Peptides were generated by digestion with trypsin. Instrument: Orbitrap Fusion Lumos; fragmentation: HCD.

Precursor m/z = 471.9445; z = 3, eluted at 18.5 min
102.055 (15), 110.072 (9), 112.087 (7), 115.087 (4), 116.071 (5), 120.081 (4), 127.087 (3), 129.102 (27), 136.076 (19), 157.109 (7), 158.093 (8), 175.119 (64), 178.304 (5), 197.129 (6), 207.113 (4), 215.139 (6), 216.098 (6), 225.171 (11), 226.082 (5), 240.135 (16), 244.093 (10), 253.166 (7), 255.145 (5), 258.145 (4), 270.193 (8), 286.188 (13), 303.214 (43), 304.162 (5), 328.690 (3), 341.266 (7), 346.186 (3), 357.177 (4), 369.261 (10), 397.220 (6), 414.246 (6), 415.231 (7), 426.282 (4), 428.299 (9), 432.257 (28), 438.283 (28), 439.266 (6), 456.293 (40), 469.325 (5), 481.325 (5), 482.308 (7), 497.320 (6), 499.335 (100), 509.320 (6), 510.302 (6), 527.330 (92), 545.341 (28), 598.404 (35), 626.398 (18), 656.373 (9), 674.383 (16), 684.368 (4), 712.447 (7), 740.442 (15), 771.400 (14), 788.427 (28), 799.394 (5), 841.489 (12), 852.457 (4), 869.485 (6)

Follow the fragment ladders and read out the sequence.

Precursor m/z = 471.9445, charge = 3+, neutral mass = 1412.812 Da.

Starting from water plus a proton (19.018), the y series reads from the C-terminus:
y1 175.119: +156.101 = R
y2 303.214: +128.095 = K
y3 432.257: +129.043 = E
y4 545.341: +113.084 = L/I
y5 674.383: +129.042 = E
y6 788.427: +114.044 = N
From the final y ion to the whole peptide (MH+): 625.39 = a gap that this step does not resolve

Stepping through the b ions from the N-terminus, beginning from a proton (1.007):
b2 270.193: +269.186 = a gap, perhaps L/I + R
b3 369.261: +99.068 = V
b4 456.293: +87.032 = S
b5 527.330: +71.037 = A
b6 626.398: +99.068 = V
b7 740.442: +114.044 = N
b8 869.485: +129.043 = E

Reading, N- to C-terminus: <gap 269.186>VSAVNELEKR (unresolved stretches are given as masses). L stands for leucine or isoleucine, which have the same mass.

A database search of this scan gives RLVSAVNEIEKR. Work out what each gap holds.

269.186 Da is RL, whose residues add up to 269.185.
Whole peptide: calculated 1412.810 Da, measured 1412.812.

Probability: 0.99
Peak labels: imm E at 102.055; imm R-NH3 at 112.087; b2-NH3++ at 127.087; y1-H2O at 157.109; y1-NH3 at 158.093; y1 at 175.119; internal-NE-CO at 216.098; internal-NE-H2O at 226.082; internal-EK-H2O at 240.135; internal-NE at 244.093; b2-NH3 at 253.166; internal-EK at 258.145; b2 at 270.193; y2-NH3 at 286.188; y2 at 303.214; y5-H2O++ at 328.690; a3 at 341.266; internal-NEI at 357.177; b3 at 369.261; y3-H2O at 414.246; y3-NH3 at 415.231; a4 at 428.299; y3 at 432.257; b4-H2O at 438.283; b4-NH3 at 439.266; b4 at 456.293; a5 at 499.335; b5-H2O at 509.320; b5-NH3 at 510.302; b5 at 527.330; y4 at 545.341; a6 at 598.404; b6 at 626.398; y5-H2O at 656.373; y5 at 674.383; a7 at 712.447; b7 at 740.442; y6-NH3 at 771.400; y6 at 788.427; a8 at 841.489; b8-NH3 at 852.457; b8 at 869.485